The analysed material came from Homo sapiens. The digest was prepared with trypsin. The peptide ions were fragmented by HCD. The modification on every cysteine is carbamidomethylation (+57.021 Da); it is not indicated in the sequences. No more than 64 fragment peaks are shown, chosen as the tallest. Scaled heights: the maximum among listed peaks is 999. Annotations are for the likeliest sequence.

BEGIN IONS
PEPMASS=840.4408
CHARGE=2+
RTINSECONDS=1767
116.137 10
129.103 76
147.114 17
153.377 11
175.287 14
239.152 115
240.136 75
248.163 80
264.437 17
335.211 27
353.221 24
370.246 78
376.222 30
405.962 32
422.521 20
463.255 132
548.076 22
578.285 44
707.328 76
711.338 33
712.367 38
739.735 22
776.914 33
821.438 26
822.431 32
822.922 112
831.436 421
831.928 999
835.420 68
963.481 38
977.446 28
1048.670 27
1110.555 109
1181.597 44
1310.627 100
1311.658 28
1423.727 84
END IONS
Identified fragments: y1+ at 147.114 | y2+ at 248.163 | y3+ at 376.222 | y4+ at 463.255 | y5+ at 578.285 | y6+ at 707.328 | y7+ at 835.420 | y8+ at 963.481 | y9+ at 1110.555 | y10+ at 1181.597 | y11+ at 1310.627 | y12+ at 1423.727 | y12++ at 712.367 | b3+ at 370.246 | y1-H2O+ at 129.103 | b2-H2O+ at 239.152 | b2-NH3+ at 240.136 | b3-NH3+ at 353.221 | p-H2O++ at 831.436 | p-NH3++ at 831.928
What it could be:
1) QKLEAFQKEDSQTK | high, 99%
Molecular formula: C72H118N20O26
Calculated mass: 1678.8526 Da
Precursor mass error: +8.6 ppm
Intensity explained: 84%
Organism: Homo sapiens
Observed mass: 1678.867 Da